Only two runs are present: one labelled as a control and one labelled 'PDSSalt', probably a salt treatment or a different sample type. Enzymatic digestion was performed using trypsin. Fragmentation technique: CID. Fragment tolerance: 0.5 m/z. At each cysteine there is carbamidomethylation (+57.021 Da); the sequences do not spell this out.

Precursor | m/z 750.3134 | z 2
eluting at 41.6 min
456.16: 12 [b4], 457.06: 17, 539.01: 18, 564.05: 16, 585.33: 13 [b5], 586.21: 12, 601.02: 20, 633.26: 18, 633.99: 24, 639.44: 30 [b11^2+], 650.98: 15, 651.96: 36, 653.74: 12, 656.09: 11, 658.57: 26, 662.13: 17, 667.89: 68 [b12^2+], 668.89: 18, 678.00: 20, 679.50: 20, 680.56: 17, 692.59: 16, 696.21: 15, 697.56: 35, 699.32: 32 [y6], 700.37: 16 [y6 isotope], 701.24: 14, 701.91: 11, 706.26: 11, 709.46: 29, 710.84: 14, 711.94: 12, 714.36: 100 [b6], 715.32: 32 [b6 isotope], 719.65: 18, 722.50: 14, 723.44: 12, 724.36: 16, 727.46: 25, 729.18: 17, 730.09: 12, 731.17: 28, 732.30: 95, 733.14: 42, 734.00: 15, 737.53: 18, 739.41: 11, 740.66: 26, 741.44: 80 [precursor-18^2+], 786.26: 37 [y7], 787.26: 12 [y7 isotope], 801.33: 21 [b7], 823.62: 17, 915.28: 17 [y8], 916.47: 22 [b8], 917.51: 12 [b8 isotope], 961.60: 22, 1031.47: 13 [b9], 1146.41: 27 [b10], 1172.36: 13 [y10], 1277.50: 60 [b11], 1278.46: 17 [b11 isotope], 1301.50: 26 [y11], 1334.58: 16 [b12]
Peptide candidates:
* VVEKEESDDDMGF, 99%
Mods: none
Formula: C62H94N14O27S
Calculated mass: 1498.6134 Da
Precursor error: -0.7 ppm
Share of listed intensity explained: 44%
Bonds covered: 11 of 12
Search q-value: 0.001
Precursor neutral mass: 1498.612 Da
Residues the ladder does not order: none